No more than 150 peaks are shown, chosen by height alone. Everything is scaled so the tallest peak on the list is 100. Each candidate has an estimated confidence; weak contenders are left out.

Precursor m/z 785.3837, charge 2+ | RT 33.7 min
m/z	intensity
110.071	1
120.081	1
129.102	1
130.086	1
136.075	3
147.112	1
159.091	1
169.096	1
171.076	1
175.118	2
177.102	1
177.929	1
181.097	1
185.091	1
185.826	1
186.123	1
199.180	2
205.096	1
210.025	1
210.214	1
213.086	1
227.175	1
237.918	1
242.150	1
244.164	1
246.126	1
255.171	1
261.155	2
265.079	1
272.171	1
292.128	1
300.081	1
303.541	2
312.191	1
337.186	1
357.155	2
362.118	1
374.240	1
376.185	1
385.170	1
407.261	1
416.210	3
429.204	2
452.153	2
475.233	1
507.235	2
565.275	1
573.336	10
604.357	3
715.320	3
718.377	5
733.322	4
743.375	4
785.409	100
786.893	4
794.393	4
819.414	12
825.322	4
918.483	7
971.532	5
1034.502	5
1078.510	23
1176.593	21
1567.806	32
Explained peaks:
120.081,immonium F
129.102,y1-H2O
130.086,y1-NH3
147.112,y1
177.102,a2
186.123,y2-H2O
205.096,b2
242.150,int GAL
261.155,y3
374.240,y4
718.377,y8
733.322,b7-H2O
819.414,y9
918.483,y10
1078.510,y11
Best match: GFTSVC(+57.02)VTDTGALGGK - high
Elemental formula: C66H108N18O24S
Calculated monoisotopic mass: 1568.7505 Da
Bonds covered: 8 of 15
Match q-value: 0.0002
Source protein: Inosine-5'-monophosphate dehydrogenase (CHLRE_14g614300v5, A8JAP7)
Location: 133-148
Organism: Chlamydomonas reinhardtii
Measured neutral mass: 1568.753 Da
Order not fixed by the main ion series: G1-F2, T3-V5, D9-A12

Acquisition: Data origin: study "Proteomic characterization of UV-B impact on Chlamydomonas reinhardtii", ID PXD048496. Biological source: Chlamydomonas reinhardtii. Recorded for this sample: material: cells, membrane-enriched pellet; treatment: control (UV-B blocked); time: 16 h; medium: High Salt Medium. Protein digestion was performed with trypsin. Instrument for these spectra: Q Exactive HF.